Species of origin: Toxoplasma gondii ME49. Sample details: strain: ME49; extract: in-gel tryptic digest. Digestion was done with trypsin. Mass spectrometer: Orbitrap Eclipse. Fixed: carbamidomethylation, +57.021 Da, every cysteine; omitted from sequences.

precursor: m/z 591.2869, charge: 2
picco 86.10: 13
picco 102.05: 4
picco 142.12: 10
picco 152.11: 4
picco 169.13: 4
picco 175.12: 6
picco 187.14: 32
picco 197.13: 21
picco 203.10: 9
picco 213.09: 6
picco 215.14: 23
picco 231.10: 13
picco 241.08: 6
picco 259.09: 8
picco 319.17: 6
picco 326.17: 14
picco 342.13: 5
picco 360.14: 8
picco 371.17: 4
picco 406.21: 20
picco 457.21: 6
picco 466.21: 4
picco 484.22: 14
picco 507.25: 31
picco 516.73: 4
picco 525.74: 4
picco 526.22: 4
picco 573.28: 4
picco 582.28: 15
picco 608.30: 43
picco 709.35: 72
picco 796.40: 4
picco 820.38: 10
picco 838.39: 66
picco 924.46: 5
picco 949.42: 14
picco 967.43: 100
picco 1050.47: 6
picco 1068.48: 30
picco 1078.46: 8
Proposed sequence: LTEETTTSSGR
Reliability: 99%
Runners-up: none close
Calculated mass: 1180.5572 Da
Mass error: +1.8 ppm
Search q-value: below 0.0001
From protein: Cell-cycle-control protein (Translation regulation), putative (TGME49_320430, A0A125YY09)
Precursor neutral mass: 1180.559 Da
Peak identities:
| m/z | ion |
|---|---|
| 175.12 | y1 |
| 319.17 | y3 |
| 406.21 | y4 |
| 507.25 | y5 |
| 608.30 | y6 |
| 709.35 | y7 |
| 838.39 | y8 |
| 967.43 | y9 |
| 484.22 | y9++ |
| 1068.48 | y10 |
| 215.14 | b2 |
| 820.38 | y8-H2O |
| 949.42 | y9-H2O |
| 1050.47 | y10-H2O |
| 525.74 | y10-H2O++ |
| 197.13 | b2-H2O |
| 326.17 | b3-H2O |
| 187.14 | a2 |
| 582.28 | precursor-H2O++ |
| 203.10 | internal-TT |
| 213.09 | internal-TE-H2O |
| 231.10 | internal-TE |
| 241.08 | internal-EE-H2O |
| 259.09 | internal-EE |
| 342.13 | internal-TEE-H2O |
| 360.14 | internal-TEE |
| 86.10 | L/I immonium |
| 102.05 | E immonium |